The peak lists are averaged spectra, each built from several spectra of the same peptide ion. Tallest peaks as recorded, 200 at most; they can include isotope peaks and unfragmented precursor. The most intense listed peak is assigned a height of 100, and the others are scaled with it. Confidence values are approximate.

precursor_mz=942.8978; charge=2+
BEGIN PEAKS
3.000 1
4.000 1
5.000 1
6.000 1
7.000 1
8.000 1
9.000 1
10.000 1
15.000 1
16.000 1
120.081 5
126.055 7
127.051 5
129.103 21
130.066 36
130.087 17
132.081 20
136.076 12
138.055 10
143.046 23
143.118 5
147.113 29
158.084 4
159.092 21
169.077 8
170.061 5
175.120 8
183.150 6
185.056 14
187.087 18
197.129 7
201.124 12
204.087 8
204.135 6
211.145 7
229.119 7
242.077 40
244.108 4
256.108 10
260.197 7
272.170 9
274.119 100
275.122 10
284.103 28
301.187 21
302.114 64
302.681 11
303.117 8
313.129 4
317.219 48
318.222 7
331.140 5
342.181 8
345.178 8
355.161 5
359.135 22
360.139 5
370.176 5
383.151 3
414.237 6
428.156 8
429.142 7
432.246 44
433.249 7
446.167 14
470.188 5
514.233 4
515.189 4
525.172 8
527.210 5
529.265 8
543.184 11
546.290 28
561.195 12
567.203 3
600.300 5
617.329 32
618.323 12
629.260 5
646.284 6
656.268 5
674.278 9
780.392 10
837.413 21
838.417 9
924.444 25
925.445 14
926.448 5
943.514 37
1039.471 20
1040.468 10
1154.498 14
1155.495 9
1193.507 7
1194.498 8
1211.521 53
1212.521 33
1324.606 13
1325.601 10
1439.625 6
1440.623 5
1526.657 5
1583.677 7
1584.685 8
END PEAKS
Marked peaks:
* 147.11 = y1 +K
* 260.20 = y2 +I
* 317.22 = y3 +G
* 432.25 = y4 +N(+0.98)
* 546.29 = y5 +N
* 617.33 = y6 +A
* 780.39 = y7 +Y
* 837.41 = y8 +G
* 924.44 = y9 +S
* 1039.47 = y10 +D
* 1154.50 = y11 +D
* 1211.52 = y12 +G
* 1324.61 = y13 +L
* 1439.63 = y14 +D
* 1526.66 = y15 +S
* 1583.68 = y16 +G
* 302.11 = b2 +DW
* 359.14 = b3 +G
* 446.17 = b4 +S
* 561.20 = b5 +D
* 674.28 = b6 +L
* 129.10 = y1-H2O
* 130.09 = y1-NH3
* 414.24 = y4-H2O
* 529.27 = y5-NH3
* 600.30 = y6-NH3
* 1193.51 = y12-H2O
* 1194.50 = y12-NH3
* 284.10 = b2-H2O
* 428.16 = b4-H2O
* 543.18 = b5-H2O
* 656.27 = b6-H2O
* 274.12 = a2
* 331.14 = a3
* 646.28 = a6
* 201.12 = DL-CO internal
* 229.12 = DL internal
* 244.11 = WG internal
* 136.08 = imm. Y
* 159.09 = imm. W
* 275.12 = a2 M+1
* 303.12 = b2 M+1
* 318.22 = y3 M+1
* 360.14 = b3 M+1
* 433.25 = y4 M+1
* 618.32 = y6 M+1
* 838.42 = y8 M+1
* 925.45 = y9 M+1
* 926.45 = y9 M+2
* 1040.47 = y10 M+1
* 1155.50 = y11 M+1
* 1212.52 = y12 M+1
* 1325.60 = y13 M+1
* 1440.62 = y14 M+1
* 1584.69 = y16 M+1
Proposed peptide: DWGSDLGDDSGYANN(+0.98)GIK
Reliability: secure
Competing matches: none in contention
Chemical formula: C79H113N21O33; Theoretical neutral mass: 1883.7810 Da; Explained intensity: 70%; Residues the ladder does not order: D1-W2

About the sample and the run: Organism of origin: Escherichia coli. Peptide fragmentation: HCD.